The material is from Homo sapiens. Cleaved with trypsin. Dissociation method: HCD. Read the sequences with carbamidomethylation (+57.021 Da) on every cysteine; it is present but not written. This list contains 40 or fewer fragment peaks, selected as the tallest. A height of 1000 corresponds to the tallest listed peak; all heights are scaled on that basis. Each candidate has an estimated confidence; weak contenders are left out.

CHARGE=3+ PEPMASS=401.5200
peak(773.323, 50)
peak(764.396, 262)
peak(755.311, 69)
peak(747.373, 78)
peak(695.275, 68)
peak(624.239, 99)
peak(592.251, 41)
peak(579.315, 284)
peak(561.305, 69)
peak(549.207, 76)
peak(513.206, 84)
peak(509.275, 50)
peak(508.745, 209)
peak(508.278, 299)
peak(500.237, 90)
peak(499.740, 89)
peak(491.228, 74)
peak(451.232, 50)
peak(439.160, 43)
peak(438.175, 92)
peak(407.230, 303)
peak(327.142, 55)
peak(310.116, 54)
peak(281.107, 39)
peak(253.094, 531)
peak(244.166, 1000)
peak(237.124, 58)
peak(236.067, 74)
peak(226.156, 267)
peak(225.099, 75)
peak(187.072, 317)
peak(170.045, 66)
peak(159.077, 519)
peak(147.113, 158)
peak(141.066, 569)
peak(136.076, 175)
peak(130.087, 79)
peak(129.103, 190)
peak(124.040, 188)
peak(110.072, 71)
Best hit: GEDHGQATYPK (very strong, 99%)
Modifications: none | Monoisotopic mass: 1201.5364 Da | Precursor error: +1.5 ppm | Cleavages seen: 8 of 10 | Protein match: Paraneoplastic antigen-like protein 5 (PNMA5, Q96PV4) | Organism: Homo sapiens | Stretches of unproven order: G1-E2, G5-Q6
Labelled peaks:
147.11 y1
244.17 y2
407.23 y3
508.28 y4
579.32 y5
764.40 y7
451.23 y8^2+
508.75 y9^2+
187.07 b2
439.16 b4
624.24 b6
695.28 b7
129.10 y1-H2O
130.09 y1-NH3
226.16 y2-H2O
561.31 y5-H2O
747.37 y7-NH3
499.74 y9-H2O^2+
500.24 y9-NH3^2+
159.08 a2
225.10 int. DH-CO
253.09 int. DH
310.12 int. DHG
438.18 int. DHGQ
110.07 Imm-H
136.08 Imm-Y